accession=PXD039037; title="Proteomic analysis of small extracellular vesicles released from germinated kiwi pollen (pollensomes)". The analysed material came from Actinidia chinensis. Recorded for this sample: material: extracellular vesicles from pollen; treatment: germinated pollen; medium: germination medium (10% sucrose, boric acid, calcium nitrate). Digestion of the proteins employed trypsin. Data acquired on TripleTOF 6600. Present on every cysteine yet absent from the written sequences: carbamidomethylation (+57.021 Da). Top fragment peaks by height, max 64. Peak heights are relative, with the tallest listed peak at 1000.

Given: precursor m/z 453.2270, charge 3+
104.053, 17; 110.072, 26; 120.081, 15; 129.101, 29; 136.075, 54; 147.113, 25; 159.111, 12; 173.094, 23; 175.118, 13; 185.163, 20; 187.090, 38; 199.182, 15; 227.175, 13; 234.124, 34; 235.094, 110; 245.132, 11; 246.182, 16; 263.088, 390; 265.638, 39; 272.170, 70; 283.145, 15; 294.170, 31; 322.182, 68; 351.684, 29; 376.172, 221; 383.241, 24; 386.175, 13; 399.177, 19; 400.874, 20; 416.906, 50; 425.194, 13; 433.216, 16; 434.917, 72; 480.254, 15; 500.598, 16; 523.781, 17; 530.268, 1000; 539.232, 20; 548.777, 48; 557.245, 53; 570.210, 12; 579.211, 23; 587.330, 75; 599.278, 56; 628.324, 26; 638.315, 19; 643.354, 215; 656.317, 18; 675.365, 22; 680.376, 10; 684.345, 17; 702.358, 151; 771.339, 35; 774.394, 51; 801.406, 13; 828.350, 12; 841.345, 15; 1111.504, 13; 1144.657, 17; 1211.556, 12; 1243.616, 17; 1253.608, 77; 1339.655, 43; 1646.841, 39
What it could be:
- NFHGTVDGFHVK (confidence 0.99)
PTMs: none | Mass error: +1.2 ppm | Share of listed intensity explained: 21% | Organism: Actinidia chinensis | Observed mass: 1356.659 Da
Ions assigned:
imm H 110.072
imm F 120.081
y1-H2O 129.101
y1 147.113
a2 234.124
y2 246.182
y5++ 294.170
y6++ 351.684
y3 383.241
b7++ 386.175
b3 399.177
y9++ 480.254
b5-H2O 539.232
y10++ 548.777
b5 557.245
y5 587.330
a6 628.324
b6-H2O 638.315
b6 656.317
y6-H2O 684.345
y6 702.358
b7 771.339
b8 828.350
b11 1211.556
y11 1243.616